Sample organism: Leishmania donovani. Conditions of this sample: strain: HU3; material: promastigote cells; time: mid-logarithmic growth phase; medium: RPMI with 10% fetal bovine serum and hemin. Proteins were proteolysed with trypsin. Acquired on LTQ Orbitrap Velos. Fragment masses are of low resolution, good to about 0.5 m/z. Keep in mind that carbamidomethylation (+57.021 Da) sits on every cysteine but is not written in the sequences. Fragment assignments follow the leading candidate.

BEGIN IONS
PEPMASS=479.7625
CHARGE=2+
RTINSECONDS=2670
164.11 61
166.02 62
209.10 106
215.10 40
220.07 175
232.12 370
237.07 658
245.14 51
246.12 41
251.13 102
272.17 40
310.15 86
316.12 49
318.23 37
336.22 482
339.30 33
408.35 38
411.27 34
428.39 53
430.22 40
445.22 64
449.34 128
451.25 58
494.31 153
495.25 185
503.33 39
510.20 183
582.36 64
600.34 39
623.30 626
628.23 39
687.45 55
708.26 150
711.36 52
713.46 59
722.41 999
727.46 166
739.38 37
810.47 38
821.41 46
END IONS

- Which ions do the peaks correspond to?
  209.10 is a2, 215.10 is y2-NH3, 220.07 is b2-NH3, 232.12 is y2, 237.07 is b2, 318.23 is b3-H2O, 336.22 is b3, 430.22 is y7^2, 449.34 is b4, 510.20 is y4, 623.30 is y5, 722.41 is y6, 727.46 is b6

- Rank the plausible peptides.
  VHVLYDGR, 0.99

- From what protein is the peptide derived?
  phosphoglycerate mutase (2,3-diphosphoglycerate-independent) (CGC20_18760, A0A3Q8IWN1), residues 159 to 166; the same sequence is also encoded elsewhere (other genes: 2).

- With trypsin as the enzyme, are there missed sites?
  Zero.

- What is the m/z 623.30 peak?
  m/z 623.30: y5, the last 5 residues (LYDGR), charge 1+.